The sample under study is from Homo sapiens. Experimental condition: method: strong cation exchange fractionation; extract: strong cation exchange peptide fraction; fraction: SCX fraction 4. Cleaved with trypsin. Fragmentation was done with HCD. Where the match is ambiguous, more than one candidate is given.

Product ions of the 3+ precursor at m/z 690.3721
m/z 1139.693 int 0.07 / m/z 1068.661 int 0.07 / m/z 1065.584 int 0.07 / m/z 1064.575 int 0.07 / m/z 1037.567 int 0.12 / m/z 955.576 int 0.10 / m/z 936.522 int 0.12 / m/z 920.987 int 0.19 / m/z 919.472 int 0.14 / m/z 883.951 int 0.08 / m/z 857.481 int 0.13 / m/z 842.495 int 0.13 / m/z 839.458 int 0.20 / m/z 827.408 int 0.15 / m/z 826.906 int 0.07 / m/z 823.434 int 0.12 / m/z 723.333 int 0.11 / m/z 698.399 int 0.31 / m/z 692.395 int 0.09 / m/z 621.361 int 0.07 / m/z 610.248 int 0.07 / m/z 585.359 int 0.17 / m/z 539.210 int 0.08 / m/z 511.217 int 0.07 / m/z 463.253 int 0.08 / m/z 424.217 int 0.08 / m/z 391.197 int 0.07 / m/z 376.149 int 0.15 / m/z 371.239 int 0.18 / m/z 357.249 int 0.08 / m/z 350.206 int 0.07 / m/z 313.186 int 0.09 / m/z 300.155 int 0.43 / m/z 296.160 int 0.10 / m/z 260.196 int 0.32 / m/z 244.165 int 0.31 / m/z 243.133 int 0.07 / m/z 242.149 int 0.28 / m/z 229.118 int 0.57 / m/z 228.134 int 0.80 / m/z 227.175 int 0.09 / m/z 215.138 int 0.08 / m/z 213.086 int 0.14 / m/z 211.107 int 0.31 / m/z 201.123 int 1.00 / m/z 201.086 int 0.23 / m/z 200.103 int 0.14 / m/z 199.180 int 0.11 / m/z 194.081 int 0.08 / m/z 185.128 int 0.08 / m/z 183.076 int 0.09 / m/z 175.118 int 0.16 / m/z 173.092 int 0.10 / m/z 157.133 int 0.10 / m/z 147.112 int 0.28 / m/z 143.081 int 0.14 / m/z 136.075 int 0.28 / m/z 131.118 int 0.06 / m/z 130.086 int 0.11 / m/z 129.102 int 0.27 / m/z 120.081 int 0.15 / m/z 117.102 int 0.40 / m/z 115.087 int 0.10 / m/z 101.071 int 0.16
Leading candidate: VQYPDYYAIIKEPIDLK as its M+1 isotope
Confidence: strong
Other candidates: none in contention
Formula: C99H150N20O28
Theoretical neutral mass: 2067.0928 Da
Matched intensity: 35%
Cleavages seen: 9 of 16
Organism: Homo sapiens
Precursor neutral mass: 2068.094 Da (M+1 peak)
Order not fixed by the main ion series: V1-Q2, P4-Y7, K11-E12, P13-D15
Ions assigned:
  101.07 immonium Q
  129.10 y1-H2O
  130.09 y1-NH3
  136.08 immonium Y
  147.11 y1
  211.11 b2-NH3
  228.13 b2
  260.20 y2
  376.15 YPD internal
  391.20 b3
  539.21 YPDY internal
  585.36 y5
  610.25 PDYYA internal
  723.33 PDYYAI internal
  839.46 y14^2
  842.50 y7
  920.99 y15^2
  955.58 y8
  1068.66 y9
  1139.69 y10